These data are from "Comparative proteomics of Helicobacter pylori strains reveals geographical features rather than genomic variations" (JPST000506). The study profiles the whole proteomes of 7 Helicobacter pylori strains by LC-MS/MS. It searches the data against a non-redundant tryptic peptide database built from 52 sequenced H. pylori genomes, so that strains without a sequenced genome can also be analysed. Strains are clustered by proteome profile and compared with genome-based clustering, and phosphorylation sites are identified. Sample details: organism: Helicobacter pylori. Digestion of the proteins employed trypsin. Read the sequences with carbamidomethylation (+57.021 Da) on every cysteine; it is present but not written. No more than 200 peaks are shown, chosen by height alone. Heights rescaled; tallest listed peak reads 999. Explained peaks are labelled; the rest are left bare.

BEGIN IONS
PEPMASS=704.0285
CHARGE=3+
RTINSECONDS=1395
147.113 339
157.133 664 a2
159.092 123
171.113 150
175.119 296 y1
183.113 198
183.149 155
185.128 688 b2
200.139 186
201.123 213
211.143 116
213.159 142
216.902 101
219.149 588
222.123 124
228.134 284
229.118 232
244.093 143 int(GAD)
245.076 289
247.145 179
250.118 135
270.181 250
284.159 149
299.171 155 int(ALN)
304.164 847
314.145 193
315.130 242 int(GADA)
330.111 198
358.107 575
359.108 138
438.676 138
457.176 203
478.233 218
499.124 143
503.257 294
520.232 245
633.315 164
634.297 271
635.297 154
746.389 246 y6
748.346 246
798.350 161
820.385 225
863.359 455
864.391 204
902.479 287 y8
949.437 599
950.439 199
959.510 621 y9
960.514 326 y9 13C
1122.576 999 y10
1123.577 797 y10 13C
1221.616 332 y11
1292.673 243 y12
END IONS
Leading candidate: IALNYGADAVYGGVSHFSLR
How sure: probable
Chemical formula: C96H144N26O28
Matched intensity: 38%
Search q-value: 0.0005
Precursor neutral mass: 2109.064 Da
Residues whose order the peaks leave open: I1-A2, L3-D8, G13-V14, S15-L19